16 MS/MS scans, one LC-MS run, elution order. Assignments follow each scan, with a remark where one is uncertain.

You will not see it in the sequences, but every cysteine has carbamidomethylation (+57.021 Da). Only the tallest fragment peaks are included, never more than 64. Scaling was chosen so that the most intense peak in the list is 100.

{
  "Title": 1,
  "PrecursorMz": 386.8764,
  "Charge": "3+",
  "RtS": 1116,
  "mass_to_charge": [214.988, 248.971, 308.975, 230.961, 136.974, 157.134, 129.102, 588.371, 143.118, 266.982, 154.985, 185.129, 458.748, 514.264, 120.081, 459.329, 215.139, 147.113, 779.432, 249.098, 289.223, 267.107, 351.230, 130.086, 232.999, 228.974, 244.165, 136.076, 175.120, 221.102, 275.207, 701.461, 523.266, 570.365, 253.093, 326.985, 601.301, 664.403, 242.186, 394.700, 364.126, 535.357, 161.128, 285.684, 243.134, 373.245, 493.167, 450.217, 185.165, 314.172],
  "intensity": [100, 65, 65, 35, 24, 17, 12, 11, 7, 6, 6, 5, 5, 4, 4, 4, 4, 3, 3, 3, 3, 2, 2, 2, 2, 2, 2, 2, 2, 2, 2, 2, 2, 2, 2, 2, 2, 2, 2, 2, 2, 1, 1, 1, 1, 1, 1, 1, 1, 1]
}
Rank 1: LEHDEFVK[Methyl]K, probability 0.35
Fragment assignments: 120.081 is imm. F; 129.102 is y1-H2O; 130.086 is y1-NH3; 147.113 is y1; 215.139 is a2; 243.134 is b2; 289.223 is y2; 458.748 is y7(2+); 514.264 is y8-H2O(2+); 523.266 is y8(2+); 535.357 is y4; 664.403 is y5; 779.432 is y6

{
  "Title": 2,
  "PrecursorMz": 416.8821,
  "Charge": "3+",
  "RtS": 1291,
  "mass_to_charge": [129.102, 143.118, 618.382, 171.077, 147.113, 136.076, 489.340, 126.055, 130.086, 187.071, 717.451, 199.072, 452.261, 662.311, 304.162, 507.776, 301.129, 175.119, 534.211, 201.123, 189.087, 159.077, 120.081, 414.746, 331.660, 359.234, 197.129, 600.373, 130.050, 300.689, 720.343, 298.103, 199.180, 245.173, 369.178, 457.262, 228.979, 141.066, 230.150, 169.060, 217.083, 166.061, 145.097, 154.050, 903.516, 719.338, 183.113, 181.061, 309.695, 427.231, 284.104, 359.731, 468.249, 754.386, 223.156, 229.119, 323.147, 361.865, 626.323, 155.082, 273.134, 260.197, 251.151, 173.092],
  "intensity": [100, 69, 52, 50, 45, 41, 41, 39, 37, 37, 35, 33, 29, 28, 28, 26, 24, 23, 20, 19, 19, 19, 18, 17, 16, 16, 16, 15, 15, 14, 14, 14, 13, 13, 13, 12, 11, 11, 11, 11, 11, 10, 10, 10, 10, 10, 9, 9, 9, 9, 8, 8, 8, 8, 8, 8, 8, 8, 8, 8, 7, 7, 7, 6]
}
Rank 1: ESEGEVESK[Methyl]LK, probability 0.85
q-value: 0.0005
Fragment assignments: 129.102 is y1-H2O; 130.086 is y1-NH3; 147.113 is y1; 189.087 is a2; 199.072 is b2-H2O; 217.083 is b2; 245.173 is y4(2+); 260.197 is y2; 300.689 is y5-H2O(2+); 309.695 is y5(2+); 414.746 is y7-H2O(2+); 452.261 is y8(2+); 489.340 is y4; 507.776 is y9-H2O(2+); 600.373 is y5-H2O; 618.382 is y5; 717.451 is y6; 903.516 is y8

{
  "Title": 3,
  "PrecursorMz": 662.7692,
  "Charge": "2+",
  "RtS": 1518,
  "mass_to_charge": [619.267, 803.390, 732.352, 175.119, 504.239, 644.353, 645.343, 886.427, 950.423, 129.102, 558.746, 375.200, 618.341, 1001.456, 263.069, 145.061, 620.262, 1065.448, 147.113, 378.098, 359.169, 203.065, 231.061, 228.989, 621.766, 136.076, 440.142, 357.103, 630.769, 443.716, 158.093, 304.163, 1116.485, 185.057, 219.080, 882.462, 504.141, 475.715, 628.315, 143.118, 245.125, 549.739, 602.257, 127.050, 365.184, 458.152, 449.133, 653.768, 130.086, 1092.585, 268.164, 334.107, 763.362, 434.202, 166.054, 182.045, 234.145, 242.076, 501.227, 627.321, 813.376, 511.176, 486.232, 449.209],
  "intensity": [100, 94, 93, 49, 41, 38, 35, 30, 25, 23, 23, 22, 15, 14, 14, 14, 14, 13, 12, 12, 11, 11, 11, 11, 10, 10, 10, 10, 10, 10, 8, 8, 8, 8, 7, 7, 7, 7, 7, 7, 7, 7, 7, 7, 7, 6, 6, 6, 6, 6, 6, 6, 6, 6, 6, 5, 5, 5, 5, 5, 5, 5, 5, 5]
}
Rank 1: GSN[Deamidated]DM[Oxidation]ALDEAER, probability 0.99
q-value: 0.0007
Fragment assignments: 127.050 is b2-H2O; 145.061 is b2; 158.093 is y1-NH3; 175.119 is y1; 185.057 is int(SN[Deamidated]-H2O); 203.065 is int(SN[Deamidated]); 219.080 is int(M[Oxidation]A); 231.061 is int(N[Deamidated]D); 242.076 is b3-H2O; 263.069 is int(DM[Oxidation]); 304.163 is y2; 334.107 is int(DM[Oxidation]A); 357.103 is b4-H2O; 375.200 is y3; 378.098 is int(N[Deamidated]DM[Oxidation]); 443.716 is y8-CH4SO(2+); 449.133 is int(N[Deamidated]DM[Oxidation]A); 458.152 is b5-CH4SO; 475.715 is y8(2+); 486.232 is y4-H2O; 504.141 is b5-H2O; 504.239 is y4; 619.267 is y5; 630.769 is precursor-CH4SO(2+); 653.768 is precursor-H2O(2+); 732.352 is y6; 803.390 is y7; 886.427 is y8-CH4SO; 950.423 is y8; 1001.456 is y9-CH4SO; 1065.448 is y9; 1116.485 is y10-CH4SO

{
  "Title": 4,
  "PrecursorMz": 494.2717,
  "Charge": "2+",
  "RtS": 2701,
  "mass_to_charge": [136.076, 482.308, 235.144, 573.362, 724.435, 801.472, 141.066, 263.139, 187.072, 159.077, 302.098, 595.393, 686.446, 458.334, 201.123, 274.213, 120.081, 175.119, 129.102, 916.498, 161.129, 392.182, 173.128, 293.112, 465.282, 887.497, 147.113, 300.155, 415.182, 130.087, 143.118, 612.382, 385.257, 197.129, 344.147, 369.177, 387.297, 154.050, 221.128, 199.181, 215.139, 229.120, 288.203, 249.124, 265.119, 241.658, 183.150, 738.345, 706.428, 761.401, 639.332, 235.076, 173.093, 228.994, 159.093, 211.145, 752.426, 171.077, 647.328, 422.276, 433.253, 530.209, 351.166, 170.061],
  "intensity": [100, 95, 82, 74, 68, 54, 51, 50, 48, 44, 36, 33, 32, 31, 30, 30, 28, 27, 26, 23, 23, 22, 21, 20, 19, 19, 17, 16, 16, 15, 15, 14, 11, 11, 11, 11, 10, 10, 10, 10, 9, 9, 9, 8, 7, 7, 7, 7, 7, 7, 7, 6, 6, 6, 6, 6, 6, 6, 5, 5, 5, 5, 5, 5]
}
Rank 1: not identified

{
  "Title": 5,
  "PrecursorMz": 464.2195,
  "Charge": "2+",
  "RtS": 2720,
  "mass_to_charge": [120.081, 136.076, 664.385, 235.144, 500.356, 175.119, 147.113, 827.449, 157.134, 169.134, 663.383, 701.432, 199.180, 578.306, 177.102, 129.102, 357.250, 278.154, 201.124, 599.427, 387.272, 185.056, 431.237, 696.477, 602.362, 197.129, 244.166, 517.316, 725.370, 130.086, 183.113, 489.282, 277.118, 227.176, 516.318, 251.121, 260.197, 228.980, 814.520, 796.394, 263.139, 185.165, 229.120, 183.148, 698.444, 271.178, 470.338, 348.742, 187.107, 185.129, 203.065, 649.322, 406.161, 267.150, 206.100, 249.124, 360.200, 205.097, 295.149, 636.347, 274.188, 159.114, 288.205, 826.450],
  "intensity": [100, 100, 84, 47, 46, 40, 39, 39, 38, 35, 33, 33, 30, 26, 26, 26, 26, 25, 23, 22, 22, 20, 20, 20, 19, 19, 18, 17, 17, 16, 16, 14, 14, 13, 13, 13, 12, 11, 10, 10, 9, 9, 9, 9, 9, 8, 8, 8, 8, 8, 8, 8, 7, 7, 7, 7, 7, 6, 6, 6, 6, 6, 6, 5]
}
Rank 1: MFEEMLK, probability 0.65
Fragment assignments: 120.081 is imm. F; 129.102 is y1-H2O; 130.086 is y1-NH3; 147.113 is y1; 251.121 is a2; 260.197 is y2; 649.322 is y5; 796.394 is y6

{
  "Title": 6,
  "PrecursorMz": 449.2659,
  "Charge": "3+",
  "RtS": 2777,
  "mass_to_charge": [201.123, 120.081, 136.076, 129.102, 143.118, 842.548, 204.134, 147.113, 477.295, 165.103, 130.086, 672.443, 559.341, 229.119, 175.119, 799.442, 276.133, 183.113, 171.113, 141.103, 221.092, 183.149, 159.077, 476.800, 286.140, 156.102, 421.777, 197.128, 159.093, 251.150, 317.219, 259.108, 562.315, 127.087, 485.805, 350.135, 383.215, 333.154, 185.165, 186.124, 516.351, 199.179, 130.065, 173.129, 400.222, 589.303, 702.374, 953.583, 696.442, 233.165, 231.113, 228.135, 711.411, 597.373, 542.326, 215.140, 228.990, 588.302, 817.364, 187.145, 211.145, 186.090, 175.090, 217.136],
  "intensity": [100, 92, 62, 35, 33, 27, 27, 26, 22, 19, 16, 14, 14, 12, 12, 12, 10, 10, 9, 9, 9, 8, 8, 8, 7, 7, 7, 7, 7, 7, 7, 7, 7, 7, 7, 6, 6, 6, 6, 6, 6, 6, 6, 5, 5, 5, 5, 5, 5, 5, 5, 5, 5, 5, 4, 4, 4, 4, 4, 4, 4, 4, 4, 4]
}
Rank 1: DIFQGLGVK[Methyl]QVK, probability 0.85
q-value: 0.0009
Fragment assignments: 120.081 is imm. F; 129.102 is y1-H2O; 130.086 is y1-NH3; 143.118 is int(GL-CO); 147.113 is y1; 171.113 is int(GL); 201.123 is a2; 228.135 is int(QV); 229.119 is b2; 276.133 is int(FQ); 333.154 is int(FQG); 421.777 is y8(2+); 477.295 is y9-NH3(2+); 485.805 is y9(2+); 516.351 is y4; 559.341 is y10(2+); 672.443 is y6; 842.548 is y8; 953.583 is y9-NH3

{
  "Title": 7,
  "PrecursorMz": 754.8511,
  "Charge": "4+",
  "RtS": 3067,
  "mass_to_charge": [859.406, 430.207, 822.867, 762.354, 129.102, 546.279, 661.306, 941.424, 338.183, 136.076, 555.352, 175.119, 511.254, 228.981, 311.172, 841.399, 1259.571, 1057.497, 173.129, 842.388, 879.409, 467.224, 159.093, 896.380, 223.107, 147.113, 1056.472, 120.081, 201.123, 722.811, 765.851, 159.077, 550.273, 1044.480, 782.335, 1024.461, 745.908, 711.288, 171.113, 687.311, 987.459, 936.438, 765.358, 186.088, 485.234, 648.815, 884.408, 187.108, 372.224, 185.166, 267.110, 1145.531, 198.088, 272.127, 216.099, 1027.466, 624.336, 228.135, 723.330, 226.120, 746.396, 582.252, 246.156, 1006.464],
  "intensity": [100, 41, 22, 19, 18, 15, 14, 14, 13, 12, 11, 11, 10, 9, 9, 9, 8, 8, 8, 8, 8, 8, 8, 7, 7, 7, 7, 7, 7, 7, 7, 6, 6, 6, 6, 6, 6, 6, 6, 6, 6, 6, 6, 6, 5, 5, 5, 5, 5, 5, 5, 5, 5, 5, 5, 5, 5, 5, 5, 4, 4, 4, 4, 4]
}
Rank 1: SLHEN[Deamidated]EANKWYGVDLNTGQPTDNWAR, probability 0.98
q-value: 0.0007
Fragment assignments: 136.076 is imm. Y; 159.077 is int(TG); 159.093 is imm. W; 173.129 is a2; 175.119 is y1; 186.088 is int(AN); 198.088 is int(NT-H2O); 201.123 is b2; 216.099 is int(NT); 226.120 is int(QP); 228.135 is int(LN); 246.156 is y2; 267.110 is int(HE); 338.183 is b3; 430.207 is y7(2+); 467.224 is b4; 485.234 is y8-H2O(2+); 546.279 is y4; 582.252 is b5; 661.306 is y5; 687.311 is b11(2+); 711.288 is b6; 762.354 is y6; 765.358 is b13(2+); 782.335 is b7; 822.867 is b14(2+); 841.399 is y7-H2O; 842.388 is y7-NH3; 859.406 is y7; 879.409 is b15(2+); 896.380 is b8; 936.438 is b16(2+); 987.459 is y8; 1006.464 is b9-H2O; 1024.461 is b9; 1027.466 is y9-NH3; 1044.480 is y9; 1145.531 is y10; 1259.571 is y11

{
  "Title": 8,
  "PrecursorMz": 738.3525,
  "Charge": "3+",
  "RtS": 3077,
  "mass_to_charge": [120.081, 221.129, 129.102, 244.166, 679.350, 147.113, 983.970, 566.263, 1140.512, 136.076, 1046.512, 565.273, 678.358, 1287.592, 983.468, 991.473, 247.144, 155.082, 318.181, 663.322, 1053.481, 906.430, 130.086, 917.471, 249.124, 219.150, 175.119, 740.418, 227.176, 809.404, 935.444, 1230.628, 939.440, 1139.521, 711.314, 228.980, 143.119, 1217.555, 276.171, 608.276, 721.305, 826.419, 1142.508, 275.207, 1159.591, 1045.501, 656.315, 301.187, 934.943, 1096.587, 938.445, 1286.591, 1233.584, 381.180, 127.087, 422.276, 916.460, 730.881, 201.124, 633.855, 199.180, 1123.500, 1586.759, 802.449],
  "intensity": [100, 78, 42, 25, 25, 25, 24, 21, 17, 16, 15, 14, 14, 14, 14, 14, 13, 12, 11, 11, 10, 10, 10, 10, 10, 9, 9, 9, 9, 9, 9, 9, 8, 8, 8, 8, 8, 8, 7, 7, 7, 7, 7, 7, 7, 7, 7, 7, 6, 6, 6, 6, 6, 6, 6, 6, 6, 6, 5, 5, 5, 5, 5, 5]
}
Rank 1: TFPGPQGGAIFSN[Deamidated]EEEEFKK, probability 0.85
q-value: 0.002
Fragment assignments: 120.081 is imm. F; 129.102 is y1-H2O; 130.086 is y1-NH3; 147.113 is y1; 221.129 is a2; 249.124 is b2; 275.207 is y2; 318.181 is a3; 422.276 is y3; 663.322 is y5-NH3; 809.404 is y6; 938.445 is y7; 1053.481 is y8; 1123.500 is y9-NH3; 1140.512 is y9; 1287.592 is y10

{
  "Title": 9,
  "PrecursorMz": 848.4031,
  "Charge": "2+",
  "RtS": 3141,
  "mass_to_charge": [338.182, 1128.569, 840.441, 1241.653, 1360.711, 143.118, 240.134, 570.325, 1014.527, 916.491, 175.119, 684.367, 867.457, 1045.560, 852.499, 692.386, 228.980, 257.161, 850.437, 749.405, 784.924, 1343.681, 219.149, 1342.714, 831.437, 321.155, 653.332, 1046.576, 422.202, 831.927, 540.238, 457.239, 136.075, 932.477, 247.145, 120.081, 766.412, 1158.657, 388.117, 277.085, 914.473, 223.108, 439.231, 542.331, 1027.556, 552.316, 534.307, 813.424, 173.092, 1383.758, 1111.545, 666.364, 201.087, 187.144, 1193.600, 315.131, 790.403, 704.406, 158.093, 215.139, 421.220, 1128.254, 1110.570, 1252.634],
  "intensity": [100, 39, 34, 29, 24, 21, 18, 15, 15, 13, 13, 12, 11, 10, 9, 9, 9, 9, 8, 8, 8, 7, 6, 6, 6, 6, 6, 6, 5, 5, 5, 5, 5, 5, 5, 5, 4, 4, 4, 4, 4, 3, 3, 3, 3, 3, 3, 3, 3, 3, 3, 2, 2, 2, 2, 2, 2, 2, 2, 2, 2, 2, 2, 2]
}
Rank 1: IFEEMEPDAVLM[Oxidation]VR at M+1, probability 0.30
Fragment assignments: 120.081 is imm. F; 158.093 is y1-NH3; 175.119 is y1; 257.161 is y2-NH3; 421.220 is y3; 534.307 is y4; 704.406 is y6; 916.491 is y8

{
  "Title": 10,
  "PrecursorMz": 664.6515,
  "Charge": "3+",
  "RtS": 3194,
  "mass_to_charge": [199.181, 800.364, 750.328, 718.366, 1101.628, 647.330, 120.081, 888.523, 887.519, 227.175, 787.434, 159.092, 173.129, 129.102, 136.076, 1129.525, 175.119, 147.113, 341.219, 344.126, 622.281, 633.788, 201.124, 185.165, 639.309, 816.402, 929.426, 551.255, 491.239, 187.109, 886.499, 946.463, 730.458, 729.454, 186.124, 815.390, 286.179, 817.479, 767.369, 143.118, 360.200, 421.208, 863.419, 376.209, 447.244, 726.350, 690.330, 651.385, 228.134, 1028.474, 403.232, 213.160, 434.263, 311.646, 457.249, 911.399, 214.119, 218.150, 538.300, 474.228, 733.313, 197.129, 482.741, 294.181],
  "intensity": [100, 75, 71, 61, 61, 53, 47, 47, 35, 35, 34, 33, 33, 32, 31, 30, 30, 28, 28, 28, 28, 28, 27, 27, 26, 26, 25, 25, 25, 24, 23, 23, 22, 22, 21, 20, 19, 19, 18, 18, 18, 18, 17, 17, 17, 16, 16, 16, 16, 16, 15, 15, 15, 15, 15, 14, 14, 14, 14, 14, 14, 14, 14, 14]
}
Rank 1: not identified

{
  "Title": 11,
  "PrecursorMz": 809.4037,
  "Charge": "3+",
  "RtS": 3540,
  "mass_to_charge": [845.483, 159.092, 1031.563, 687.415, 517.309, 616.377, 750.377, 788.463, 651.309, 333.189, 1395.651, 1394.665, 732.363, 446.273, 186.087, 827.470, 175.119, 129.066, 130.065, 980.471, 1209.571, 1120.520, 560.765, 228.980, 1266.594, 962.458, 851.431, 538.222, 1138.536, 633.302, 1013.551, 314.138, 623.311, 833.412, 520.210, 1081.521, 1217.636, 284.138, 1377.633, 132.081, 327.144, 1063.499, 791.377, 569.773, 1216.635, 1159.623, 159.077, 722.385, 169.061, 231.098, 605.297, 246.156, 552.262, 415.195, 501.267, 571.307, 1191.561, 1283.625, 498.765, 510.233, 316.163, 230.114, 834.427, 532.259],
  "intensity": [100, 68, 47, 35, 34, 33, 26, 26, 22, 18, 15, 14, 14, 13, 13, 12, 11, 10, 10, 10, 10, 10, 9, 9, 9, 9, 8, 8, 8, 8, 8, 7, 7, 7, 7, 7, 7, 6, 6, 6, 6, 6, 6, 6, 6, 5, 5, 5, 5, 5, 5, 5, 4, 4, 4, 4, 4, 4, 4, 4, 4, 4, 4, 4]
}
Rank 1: EGVDHLVTETGAGQ[Deamidated]WGTAVALSAR, probability 0.70; EGVDHLVTETGAGQWGTAVALSAR at M+1, probability 0.25
The extra dalton could be deamidation or an isotope peak.
Fragment assignments for the leading candidate: 129.066 is int(GA); 159.077 is a2; 159.092 is imm. W; 169.061 is b2-H2O; 175.119 is y1; 186.087 is int(GAG); 230.114 is int(TGA); 231.098 is int(TE); 246.156 is y2; 316.163 is y3-NH3; 333.189 is y3; 446.273 is y4; 510.233 is a5; 517.309 is y5; 520.210 is b5-H2O; 532.259 is b10-H2O(2+); 538.222 is b5; 560.765 is b11-H2O(2+); 569.773 is b11(2+); 605.297 is b12(2+); 616.377 is y6; 623.311 is a6; 633.302 is b6-H2O; 651.309 is b6; 687.415 is y7; 722.385 is a7; 732.363 is b7-H2O; 750.377 is b7; 788.463 is y8; 827.470 is y9-H2O; 833.412 is b8-H2O; 845.483 is y9; 851.431 is b8; 962.458 is b9-H2O; 980.471 is b9; 1013.551 is y10-H2O; 1031.563 is y10; 1063.499 is b10-H2O; 1081.521 is b10; 1120.520 is b11-H2O; 1138.536 is b11; 1191.561 is b12-H2O; 1209.571 is b12; 1217.636 is y12; 1266.594 is b13; 1377.633 is b14-H2O; 1395.651 is b14

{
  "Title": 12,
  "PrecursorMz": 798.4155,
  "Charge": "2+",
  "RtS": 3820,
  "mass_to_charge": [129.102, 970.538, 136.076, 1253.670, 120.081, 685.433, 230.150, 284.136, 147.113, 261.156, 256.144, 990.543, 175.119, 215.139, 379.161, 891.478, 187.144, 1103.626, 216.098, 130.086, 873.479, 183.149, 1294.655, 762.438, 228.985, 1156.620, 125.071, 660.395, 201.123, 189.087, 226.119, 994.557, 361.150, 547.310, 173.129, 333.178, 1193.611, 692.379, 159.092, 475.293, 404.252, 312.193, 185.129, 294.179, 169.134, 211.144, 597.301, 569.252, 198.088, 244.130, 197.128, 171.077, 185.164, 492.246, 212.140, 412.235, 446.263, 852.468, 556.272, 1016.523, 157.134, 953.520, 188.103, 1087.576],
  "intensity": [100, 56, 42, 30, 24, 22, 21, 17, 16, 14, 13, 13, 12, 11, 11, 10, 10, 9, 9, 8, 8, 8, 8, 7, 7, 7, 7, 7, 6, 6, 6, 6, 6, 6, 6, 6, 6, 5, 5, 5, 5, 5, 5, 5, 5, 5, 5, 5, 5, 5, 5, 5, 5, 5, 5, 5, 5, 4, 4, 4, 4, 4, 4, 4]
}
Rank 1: TSITDN[Deamidated]GFVLTIGEK, probability 0.80
Fragment assignments: 120.081 is imm. F; 129.102 is y1-H2O; 130.086 is y1-NH3; 147.113 is y1; 171.077 is b2-H2O; 189.087 is b2; 333.178 is y3; 446.263 is y4; 547.310 is y5; 597.301 is y11(2+); 660.395 is y6; 1193.611 is y11; 1294.655 is y12

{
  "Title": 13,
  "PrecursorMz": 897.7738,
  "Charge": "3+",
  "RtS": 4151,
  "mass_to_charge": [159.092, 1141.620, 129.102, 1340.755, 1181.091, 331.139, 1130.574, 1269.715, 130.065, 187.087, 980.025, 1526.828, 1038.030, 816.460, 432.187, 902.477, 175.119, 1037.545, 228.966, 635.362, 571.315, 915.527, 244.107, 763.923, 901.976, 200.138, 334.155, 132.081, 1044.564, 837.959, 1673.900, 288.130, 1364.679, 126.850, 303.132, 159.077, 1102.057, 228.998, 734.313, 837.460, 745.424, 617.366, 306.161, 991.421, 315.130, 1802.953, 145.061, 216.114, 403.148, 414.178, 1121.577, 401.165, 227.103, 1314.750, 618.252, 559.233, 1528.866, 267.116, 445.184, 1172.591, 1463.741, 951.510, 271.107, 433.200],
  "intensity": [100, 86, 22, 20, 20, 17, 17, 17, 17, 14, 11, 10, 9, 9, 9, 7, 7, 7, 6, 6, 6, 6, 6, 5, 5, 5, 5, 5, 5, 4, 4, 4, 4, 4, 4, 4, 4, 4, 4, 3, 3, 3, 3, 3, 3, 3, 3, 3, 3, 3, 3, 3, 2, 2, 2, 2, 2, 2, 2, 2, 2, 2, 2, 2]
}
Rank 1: SGWTGEDGVEFWAKPEVAQSILER, probability 0.75
Fragment assignments: 145.061 is b2; 159.077 is int(TG); 159.092 is imm. W; 175.119 is y1; 200.138 is int(AK); 216.114 is int(GW-CO); 227.103 is int(PE); 244.107 is int(GW); 306.161 is int(FW-CO); 331.139 is b3; 334.155 is int(FW); 401.165 is int(EDGV); 403.148 is int(TGED); 414.178 is b4-H2O; 432.187 is b4; 571.315 is y10(2+); 617.366 is y5; 618.252 is b6; 635.362 is y11(2+); 745.424 is y6; 763.923 is y13(2+); 816.460 is y7; 837.460 is y14(2+); 837.959 is y14(2+) M+1; 901.976 is y15(2+); 902.477 is y15(2+) M+1; 915.527 is y8; 951.510 is y16(2+); 980.025 is y17(2+); 1037.545 is y18(2+); 1044.564 is y9; 1102.057 is y19(2+); 1121.577 is y20-H2O(2+); 1130.574 is y20(2+); 1141.620 is y10; 1172.591 is y21-NH3(2+); 1181.091 is y21(2+); 1269.715 is y11; 1340.755 is y12; 1526.828 is y13; 1673.900 is y14; 1802.953 is y15

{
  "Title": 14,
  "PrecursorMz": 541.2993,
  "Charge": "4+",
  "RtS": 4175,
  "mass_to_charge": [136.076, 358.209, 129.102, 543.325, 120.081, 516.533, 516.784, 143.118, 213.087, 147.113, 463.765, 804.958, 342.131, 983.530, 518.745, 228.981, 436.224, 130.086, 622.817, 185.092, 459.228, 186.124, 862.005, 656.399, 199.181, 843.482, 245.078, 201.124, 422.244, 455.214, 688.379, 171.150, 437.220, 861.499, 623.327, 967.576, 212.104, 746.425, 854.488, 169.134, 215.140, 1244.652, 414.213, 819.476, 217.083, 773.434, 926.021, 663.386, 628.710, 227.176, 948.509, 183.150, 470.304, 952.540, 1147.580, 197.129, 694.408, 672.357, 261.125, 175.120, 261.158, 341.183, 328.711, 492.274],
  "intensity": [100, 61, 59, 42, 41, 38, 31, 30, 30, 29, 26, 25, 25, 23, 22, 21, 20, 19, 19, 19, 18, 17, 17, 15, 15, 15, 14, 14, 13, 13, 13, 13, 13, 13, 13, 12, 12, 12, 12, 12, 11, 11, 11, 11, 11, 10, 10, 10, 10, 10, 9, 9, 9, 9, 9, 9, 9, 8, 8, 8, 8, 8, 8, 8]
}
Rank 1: VPDEIIEK[Methyl]LYEYLGKPNK, probability 0.40; VPDE[Methyl]IIEKLYEYLGKPNK, probability 0.20; VPDEIIE[Methyl]KLYEYLGKPNK, probability 0.15; VPD[Methyl]EIIEKLYEYLGKPNK, probability 0.10
The site of the modification is ambiguous.
Fragment assignments for the leading candidate: 129.102 is y1-H2O; 130.086 is y1-NH3; 136.076 is imm. Y; 147.113 is y1; 169.134 is a2; 197.129 is b2; 261.158 is y2; 328.711 is y6(2+); 341.183 is y3-NH3; 342.131 is int(PDE); 358.209 is y3; 455.214 is int(PDEI); 492.274 is y16(4+); 516.533 is y17(4+); 516.784 is y17(4+) M+1; 543.325 is y5; 656.399 is y6; 672.357 is b11(2+); 688.379 is y17(3+); 804.958 is y13(2+); 819.476 is y7; 861.499 is y14(2+); 862.005 is y14(2+) M+1; 926.021 is y15(2+); 948.509 is y8; 983.530 is y16(2+)

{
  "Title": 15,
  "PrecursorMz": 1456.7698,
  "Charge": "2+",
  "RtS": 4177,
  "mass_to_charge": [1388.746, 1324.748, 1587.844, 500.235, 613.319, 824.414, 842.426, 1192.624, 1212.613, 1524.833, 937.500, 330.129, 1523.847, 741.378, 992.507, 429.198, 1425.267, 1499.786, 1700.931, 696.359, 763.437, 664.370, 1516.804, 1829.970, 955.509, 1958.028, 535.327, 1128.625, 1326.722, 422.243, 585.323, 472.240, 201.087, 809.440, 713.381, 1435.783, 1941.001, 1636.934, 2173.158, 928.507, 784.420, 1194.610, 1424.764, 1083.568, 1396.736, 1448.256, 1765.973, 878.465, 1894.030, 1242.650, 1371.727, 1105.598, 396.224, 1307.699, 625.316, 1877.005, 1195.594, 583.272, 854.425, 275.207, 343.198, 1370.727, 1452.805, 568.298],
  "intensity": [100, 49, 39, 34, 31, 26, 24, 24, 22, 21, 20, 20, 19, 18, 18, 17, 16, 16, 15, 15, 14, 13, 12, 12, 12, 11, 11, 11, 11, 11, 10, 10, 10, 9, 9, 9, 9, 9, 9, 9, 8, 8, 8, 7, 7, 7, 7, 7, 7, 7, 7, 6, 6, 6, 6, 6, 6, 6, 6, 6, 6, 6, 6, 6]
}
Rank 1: AEEVALQTIQEIAQPISIN[Deamidated]DVELMKK at M+1, probability 0.80; AEEVALQTIQEIAQ[Deamidated]PISINDVELMKK at M+1, probability 0.05
Fragment assignments for the leading candidate: 201.087 is b2; 275.207 is y2; 330.129 is b3; 343.198 is int(LQT); 429.198 is b4; 472.240 is a5; 500.235 is b5; 585.323 is a6; 613.319 is b6; 713.381 is a7; 741.378 is b7; 824.414 is b8-H2O; 842.426 is b8; 937.500 is b9-H2O; 955.509 is b9; 1083.568 is b10; 1194.610 is b11-H2O; 1195.594 is b11-NH3; 1212.613 is b11; 1370.727 is y12-NH3; 1371.727 is y12-NH3 M+1; 1396.736 is b13

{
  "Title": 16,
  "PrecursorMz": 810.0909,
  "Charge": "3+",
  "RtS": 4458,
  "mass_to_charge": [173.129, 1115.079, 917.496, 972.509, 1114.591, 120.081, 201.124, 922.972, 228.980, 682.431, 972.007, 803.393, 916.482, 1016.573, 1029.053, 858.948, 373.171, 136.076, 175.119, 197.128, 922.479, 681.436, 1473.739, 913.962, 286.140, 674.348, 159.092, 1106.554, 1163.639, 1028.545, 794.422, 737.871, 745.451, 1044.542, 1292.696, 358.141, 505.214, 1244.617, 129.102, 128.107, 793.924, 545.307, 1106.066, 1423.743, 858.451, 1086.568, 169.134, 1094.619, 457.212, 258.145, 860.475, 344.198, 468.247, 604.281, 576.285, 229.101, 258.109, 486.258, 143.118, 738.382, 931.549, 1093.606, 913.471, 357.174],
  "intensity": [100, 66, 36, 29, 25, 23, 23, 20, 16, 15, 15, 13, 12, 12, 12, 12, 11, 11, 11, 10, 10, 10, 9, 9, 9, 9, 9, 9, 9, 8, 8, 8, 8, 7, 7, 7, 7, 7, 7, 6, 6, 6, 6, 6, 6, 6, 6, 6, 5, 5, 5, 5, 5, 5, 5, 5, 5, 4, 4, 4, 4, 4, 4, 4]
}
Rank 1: TVGDIVQEISK[Methyl]EAQIEEEQIR, probability 0.85
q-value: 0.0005
Fragment assignments: 173.129 is a2; 175.119 is y1; 201.124 is b2; 258.109 is int(QE); 258.145 is b3; 286.140 is int(GDI); 373.171 is b4; 468.247 is b5-H2O; 486.258 is b5; 545.307 is y4; 674.348 is y5; 793.924 is y13(2+); 794.422 is y13(2+) M+1; 803.393 is y6; 858.451 is y14(2+); 858.948 is y14(2+) M+1; 913.471 is y15-H2O(2+); 913.962 is y15-NH3(2+); 916.482 is y7; 922.479 is y15(2+); 922.972 is y15(2+) M+1; 972.007 is y16(2+); 972.509 is y16(2+) M+1; 1028.545 is y17(2+); 1029.053 is y17(2+) M+1; 1044.542 is y8; 1106.066 is y19-NH3(2+); 1114.591 is y19(2+); 1244.617 is y10; 1473.739 is y12

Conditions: Conditions of this sample: organism: Metallosphaera javensis; material: whole cells; treatment: none (host monoculture). The protease used was trypsin. MS2 spectra: HCD, acquired on Orbitrap Exploris 480.